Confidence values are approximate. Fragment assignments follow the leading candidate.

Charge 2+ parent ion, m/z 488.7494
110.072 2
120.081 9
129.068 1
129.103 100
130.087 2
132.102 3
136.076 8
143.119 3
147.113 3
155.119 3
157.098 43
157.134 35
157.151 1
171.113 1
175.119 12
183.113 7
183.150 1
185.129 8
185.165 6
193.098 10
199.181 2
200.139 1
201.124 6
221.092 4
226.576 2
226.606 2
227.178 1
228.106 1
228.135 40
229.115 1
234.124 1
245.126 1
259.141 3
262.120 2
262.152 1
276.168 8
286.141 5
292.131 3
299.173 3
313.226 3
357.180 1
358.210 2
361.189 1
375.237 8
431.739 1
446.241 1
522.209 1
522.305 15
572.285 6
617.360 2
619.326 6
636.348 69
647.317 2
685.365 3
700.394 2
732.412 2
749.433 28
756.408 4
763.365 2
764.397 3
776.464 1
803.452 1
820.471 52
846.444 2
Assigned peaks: y1 (175.119); y2 (262.152); y4 (572.285); y5 (685.365); y6 (756.408); b2 (221.092); b3 (292.131); y2-NH3 (245.126); a2 (193.098); imm(F) (120.081); imm(Y) (136.076)
Putative IDs:
1. GYAIYFSR: probable
Modified residues: none
Formula: C47H65N11O12
Calculated monoisotopic mass: 975.4814 Da
Matched intensity: 11%
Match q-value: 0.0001
Stretches of unproven order: G1-Y2, Y5-F6
Another precursor seems to contribute: GVAINFVTR (2+), giving b2 (157.098); b3 (228.135); y2 (276.168); y3 (375.237); y4 (522.305); y5 (636.348); y6 (749.433); y7 (820.471)

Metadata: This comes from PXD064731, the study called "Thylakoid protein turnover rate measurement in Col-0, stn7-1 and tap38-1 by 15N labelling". This one is from Arabidopsis thaliana. Recorded for this sample: strain: Col-0; genotype: wild type; treatment: 15N metabolic labelling. Enzyme used for proteolysis: trypsin. Instrument: Orbitrap Exploris 240 (fragmentation by HCD).